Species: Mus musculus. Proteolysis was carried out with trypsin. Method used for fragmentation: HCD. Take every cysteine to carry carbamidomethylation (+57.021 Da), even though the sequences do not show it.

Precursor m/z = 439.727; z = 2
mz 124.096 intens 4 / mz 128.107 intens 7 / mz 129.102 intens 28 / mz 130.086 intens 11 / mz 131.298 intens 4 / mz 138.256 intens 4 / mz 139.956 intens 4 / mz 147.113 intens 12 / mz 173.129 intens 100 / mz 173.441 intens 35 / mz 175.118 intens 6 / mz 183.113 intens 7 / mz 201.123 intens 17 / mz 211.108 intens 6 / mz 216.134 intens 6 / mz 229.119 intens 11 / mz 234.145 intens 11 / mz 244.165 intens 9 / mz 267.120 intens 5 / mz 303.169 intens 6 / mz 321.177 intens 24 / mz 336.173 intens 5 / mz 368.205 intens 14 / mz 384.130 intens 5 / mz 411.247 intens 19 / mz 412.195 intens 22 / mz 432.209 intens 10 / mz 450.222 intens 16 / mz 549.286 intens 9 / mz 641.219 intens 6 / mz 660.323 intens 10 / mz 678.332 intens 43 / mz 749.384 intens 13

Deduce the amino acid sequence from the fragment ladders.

Taking the precursor at m/z 439.727 with its charge of 2+, we get a neutral mass of 877.439 Da.

The y ions, taken from the C-terminus, build up from water plus a proton (19.018):
y1 147.113: +128.095 = K
y2 234.145: +87.032 = S
y3 321.177: +87.032 = S
y4 450.222: +129.045 = E
y5 549.286: +99.064 = V
y6 678.332: +129.046 = E
Step from the final y ion to the whole peptide (MH+): 200.11 = a gap that fits L/I + S, or T + V (order open)

The steps fix {200.11}EVESSK, where a mass stands for residues that they leave open.

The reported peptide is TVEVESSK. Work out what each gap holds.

TV weighs 200.116, for the gap of 200.11.
Calculated mass 877.439 Da; observed 877.439 Da.

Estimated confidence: 99%
Fragment matches: 173.129 is a2; 678.332 is y6; 129.102 is y1-H2O; 321.177 is y3; 201.123 is b2; 450.222 is y4; 147.113 is y1; 234.145 is y2; 130.086 is y1-NH3; 229.119 is int VE; 432.209 is y4-H2O; 660.323 is y6-H2O; 549.286 is y5; 183.113 is b2-H2O; 303.169 is y3-H2O; 216.134 is y2-H2O; 211.108 is int VE-H2O